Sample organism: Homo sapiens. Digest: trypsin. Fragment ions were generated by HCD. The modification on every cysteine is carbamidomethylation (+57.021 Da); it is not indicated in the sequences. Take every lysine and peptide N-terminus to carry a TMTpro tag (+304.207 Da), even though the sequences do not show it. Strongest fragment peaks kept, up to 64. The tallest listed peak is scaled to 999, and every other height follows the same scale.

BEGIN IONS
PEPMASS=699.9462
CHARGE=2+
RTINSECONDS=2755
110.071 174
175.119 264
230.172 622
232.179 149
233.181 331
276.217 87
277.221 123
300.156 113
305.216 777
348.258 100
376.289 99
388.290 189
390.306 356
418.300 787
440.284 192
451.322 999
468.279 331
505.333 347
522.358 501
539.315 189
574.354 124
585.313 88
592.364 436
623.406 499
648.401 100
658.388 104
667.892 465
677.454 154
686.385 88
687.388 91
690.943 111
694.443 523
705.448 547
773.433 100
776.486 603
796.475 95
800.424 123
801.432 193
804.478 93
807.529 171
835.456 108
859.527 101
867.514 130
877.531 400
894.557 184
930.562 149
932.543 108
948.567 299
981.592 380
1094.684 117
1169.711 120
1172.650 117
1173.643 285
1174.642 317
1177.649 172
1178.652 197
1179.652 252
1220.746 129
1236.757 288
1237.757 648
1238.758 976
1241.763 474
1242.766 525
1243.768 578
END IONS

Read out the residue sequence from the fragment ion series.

Precursor: m/z 699.9462; charge: 2+; neutral mass: 1397.878 Da.

y ladder (C-terminus first), start = water + proton (19.018):
y1 451.322: +432.304 = K(+304.21)
y2 522.358: +71.036 = A
y3 623.406: +101.048 = T
y4 694.443: +71.037 = A
y5 807.529: +113.086 = L/I
y6 894.557: +87.028 = S
y7 981.592: +87.035 = S
Taking the last y ion from MH+ leaves 417.29 = L/I with the terminal +304.21

The b ions, taken from the N-terminus, build up from a proton (1.007):
b1 418.300: +417.293 = L/I with the terminal +304.21
b2 505.333: +87.033 = S
b3 592.364: +87.031 = S
b4 705.448: +113.084 = L/I
b5 776.486: +71.038 = A
b6 877.531: +101.045 = T
b7 948.567: +71.036 = A
Gap between the last b ion and the whole peptide (MH+, less water): 432.31 = K(+304.21)

Spectrum assigned to LSSLATAK (calc. 1397.874 Da). Note that the steps do not separate L from I.

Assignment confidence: very strong
Fragment matches: 451.322 = y1, 522.358 = y2, 623.406 = y3, 694.443 = y4, 807.529 = y5, 894.557 = y6, 981.592 = y7, 418.300 = b1, 505.333 = b2, 592.364 = b3, 705.448 = b4, 776.486 = b5, 877.531 = b6, 948.567 = b7, 574.354 = b3-H2O, 859.527 = b6-H2O, 930.562 = b7-H2O, 390.306 = a1, 677.454 = a4, 690.943 = parent-H2O^2, 305.216 = cleaved tag